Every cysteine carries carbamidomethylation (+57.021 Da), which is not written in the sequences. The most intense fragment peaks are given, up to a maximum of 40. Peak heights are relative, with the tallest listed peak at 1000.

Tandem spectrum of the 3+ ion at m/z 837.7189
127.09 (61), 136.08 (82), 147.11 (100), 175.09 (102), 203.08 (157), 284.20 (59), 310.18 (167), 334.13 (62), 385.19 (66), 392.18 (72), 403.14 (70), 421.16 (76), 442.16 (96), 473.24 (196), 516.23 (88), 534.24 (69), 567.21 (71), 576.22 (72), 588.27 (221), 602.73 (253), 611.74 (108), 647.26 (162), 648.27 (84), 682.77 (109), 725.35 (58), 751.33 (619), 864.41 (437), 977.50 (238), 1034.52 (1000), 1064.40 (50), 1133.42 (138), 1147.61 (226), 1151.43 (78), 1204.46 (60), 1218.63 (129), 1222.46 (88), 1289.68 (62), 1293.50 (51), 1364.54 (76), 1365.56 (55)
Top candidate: AMMSINGDEDSAAALGLLYDYYK
Reliability: 0.99
Modifications: none
Calculated monoisotopic mass: 2510.1345 Da
Bonds covered: 17 of 22
Measured neutral mass: 2510.135 Da
Residues whose order the peaks leave open: A1-M2, N6-D10
Fragment ions: {"imm Y": 136.08, "y1": 147.11, "a2": 175.09, "b2": 203.08, "internal-LGL": 284.20, "y2": 310.18, "b3": 334.13, "internal-LYD": 392.18, "b4-18": 403.14, "b4": 421.16, "internal-YDY": 442.16, "y3": 473.24, "b5-18": 516.23, "b5": 534.24, "y4": 588.27, "y5": 751.33, "y6": 864.41, "y7": 977.50, "y8": 1034.52, "b10": 1064.40, "b11-18": 1133.42, "y9": 1147.61, "b11": 1151.43, "b12-18": 1204.46, "y10": 1218.63, "b12": 1222.46, "y11": 1289.68, "b13": 1293.50, "b14": 1364.54}

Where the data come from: This one is from Homo sapiens. The protein sample was treated with trypsin for digestion. These are HCD spectra.